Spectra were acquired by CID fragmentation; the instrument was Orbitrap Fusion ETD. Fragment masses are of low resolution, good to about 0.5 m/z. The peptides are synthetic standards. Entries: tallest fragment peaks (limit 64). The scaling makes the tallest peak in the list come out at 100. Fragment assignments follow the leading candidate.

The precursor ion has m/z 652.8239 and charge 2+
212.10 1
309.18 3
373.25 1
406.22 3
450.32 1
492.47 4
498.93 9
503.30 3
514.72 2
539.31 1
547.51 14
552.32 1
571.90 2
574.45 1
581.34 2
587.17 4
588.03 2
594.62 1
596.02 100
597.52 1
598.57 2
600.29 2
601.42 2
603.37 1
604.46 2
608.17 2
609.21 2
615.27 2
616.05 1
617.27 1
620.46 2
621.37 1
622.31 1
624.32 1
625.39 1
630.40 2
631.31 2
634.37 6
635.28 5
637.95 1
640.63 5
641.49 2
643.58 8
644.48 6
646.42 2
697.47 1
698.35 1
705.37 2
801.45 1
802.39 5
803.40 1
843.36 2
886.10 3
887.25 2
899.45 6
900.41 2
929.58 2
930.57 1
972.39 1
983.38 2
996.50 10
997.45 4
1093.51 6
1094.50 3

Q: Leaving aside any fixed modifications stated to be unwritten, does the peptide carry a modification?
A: No, there is none to report.

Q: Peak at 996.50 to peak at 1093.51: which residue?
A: Gap of 97.01 observed, consistent with residue mass 97.05 for proline (P).

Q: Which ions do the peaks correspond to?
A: 596.02 is y12^2+ | 547.51 is y11^2+ | 996.50 is y10 | 498.93 is y10^2+ | 643.58 is p-H2O^2+ | 1093.51 is y11 | 899.45 is y9 | 802.39 is y8 | 997.45 is y10 isotope | 1094.50 is y11 isotope | 309.18 is b4 | 406.22 is b5 | 503.30 is b6 | 900.41 is y9 isotope | 608.17 is y6 | 705.37 is y7 | 600.29 is b7 | 803.40 is y8 isotope

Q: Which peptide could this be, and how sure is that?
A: {"GGPPPPPPPPHNSG": 0.99}

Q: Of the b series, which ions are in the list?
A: b4, b5, b6 and b7.

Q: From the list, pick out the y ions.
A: y6, y7, y8, y9, y10, y11 and y12.

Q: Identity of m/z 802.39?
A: Peak at m/z 802.39, assigned y8: the last 8 residues (PPPPHNSG), charge 1+.

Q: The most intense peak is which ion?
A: m/z 596.02, ion y12^2+, the last 12 residues (PPPPPPPPHNSG), charge 2+.